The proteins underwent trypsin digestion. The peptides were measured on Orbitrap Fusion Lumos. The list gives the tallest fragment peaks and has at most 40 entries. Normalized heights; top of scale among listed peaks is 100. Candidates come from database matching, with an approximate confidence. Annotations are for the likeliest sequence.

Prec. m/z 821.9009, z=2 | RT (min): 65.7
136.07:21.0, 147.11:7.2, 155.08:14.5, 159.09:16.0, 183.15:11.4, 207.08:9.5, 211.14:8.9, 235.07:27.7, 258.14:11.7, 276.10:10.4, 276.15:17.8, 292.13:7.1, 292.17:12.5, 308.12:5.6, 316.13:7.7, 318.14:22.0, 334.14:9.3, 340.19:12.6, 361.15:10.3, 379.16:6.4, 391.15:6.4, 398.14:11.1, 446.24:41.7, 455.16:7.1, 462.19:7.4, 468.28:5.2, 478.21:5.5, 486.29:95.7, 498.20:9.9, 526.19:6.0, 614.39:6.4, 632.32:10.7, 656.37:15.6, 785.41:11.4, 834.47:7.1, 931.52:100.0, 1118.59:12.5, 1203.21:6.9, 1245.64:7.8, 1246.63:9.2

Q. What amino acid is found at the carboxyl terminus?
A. Lysine (K).

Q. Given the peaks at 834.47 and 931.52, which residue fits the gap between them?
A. Difference 97.05, in line with proline (P) (residue mass 97.05).

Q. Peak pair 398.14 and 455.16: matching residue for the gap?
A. The peaks are 57.02 apart, matching glycine (G) with residue mass 57.02.

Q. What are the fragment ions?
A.
* 147.11 = y1 +K
* 276.15 = y2 +E
* 486.29 = y4 +PI
* 614.39 = y5 +K
* 834.47 = y7 +GY
* 931.52 = y8 +P
* 235.07 = b2 +M[+15.9949]S
* 398.14 = b3 +Y
* 455.16 = b4 +G
* 526.19 = b5 +A
* 258.14 = y2-H2O
* 468.28 = y4-H2O
* 334.14 = b3-CH4SO
* 207.08 = a2
* 498.20 = a5
* 155.08 = internal PG
* 183.15 = internal PI-CO
* 211.14 = internal PI
* 292.13 = internal YGA
* 292.17 = internal YK
* 308.12 = internal SYG
* 318.14 = internal PGY
* 340.19 = internal PIE
* 379.16 = internal SYGA
* 446.24 = internal PGYK
* 478.21 = internal YGAW
* 159.09 = W immonium

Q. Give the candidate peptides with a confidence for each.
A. M[+15.9949]SYGAWPGYKPIEK
Match confidence: 0.99